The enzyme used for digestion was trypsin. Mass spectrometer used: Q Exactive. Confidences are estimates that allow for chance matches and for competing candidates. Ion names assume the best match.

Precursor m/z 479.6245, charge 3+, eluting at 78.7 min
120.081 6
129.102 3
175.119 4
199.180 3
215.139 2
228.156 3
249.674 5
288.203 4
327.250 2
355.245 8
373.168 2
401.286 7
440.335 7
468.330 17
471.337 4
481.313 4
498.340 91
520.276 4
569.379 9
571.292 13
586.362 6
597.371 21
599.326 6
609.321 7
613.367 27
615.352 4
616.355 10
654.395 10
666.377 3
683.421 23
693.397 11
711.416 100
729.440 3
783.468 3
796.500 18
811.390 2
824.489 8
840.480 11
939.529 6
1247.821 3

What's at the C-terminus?
R (arginine).

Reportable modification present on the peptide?
No.

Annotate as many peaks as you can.
175.119: y1 +R; 288.203: y2 +L; 401.286: y3 +I; 498.340: y4 +P; 249.674: y4^2; 613.367: y5 +D; 783.468: y7 +GI; 355.245: b3 +RVV; 468.330: b4 +L; 597.371: b5 +E; 654.395: b6 +G; 711.416: b7 +G; 939.529: b9 +ID; 481.313: y4-NH3; 120.081: b2-NH3^2; 693.397: b7-H2O; 327.250: a3; 440.335: a4; 569.379: a5; 683.421: a7

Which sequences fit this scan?
#1 RVVLEGGIDPILR, 99%

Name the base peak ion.
The peak at m/z 711.416 is the ion b7, which here means the first 7 residues (RVVLEGG), charge 1+.

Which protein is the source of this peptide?
Myeloperoxidase (Mpo, P11247), residues 510 to 522.

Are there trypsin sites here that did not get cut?
1, namely after R1.

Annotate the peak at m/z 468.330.
m/z: 468.330 | Ion: b4 | Description: the first 4 residues (RVVL), charge 1+